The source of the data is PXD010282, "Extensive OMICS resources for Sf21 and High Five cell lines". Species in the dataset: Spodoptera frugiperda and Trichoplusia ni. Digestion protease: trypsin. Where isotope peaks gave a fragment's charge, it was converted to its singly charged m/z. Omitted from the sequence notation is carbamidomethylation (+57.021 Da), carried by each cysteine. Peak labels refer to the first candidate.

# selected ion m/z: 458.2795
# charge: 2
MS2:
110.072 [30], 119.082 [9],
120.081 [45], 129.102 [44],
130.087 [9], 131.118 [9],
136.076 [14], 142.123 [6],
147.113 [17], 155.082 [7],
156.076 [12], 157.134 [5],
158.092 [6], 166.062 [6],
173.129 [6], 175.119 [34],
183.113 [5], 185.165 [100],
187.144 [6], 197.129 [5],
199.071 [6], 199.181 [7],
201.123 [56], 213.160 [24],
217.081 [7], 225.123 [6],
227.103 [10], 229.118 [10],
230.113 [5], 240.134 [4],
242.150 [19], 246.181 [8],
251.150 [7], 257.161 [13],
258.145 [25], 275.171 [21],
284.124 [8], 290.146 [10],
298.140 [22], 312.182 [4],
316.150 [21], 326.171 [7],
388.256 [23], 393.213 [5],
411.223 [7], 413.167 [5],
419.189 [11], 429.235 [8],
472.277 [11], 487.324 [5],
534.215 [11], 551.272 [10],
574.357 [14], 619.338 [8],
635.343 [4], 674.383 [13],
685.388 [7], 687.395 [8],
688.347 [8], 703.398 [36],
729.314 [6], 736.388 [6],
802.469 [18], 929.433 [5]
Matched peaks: y1 at 147.113, y2 at 275.171, y3 at 388.256, y4 at 487.324, y5 at 574.357, y6 at 703.398, y7 at 802.469, b2 at 213.160, b4 at 429.235, y1-H2O at 129.102, y1-NH3 at 130.087, y2-H2O at 257.161, y2-NH3 at 258.145, y6-H2O at 685.388, b4-H2O at 411.223, a2 at 185.165, int(VES-H2O) at 298.140, int(VES) at 316.150
Leading candidate: IVESVLQK [99%]
Mods: none; Molecular formula: C41H74N10O13; Theoretical neutral mass: 914.5437 Da; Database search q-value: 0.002; Neutral mass: 914.544 Da; Residues the ladder does not order: none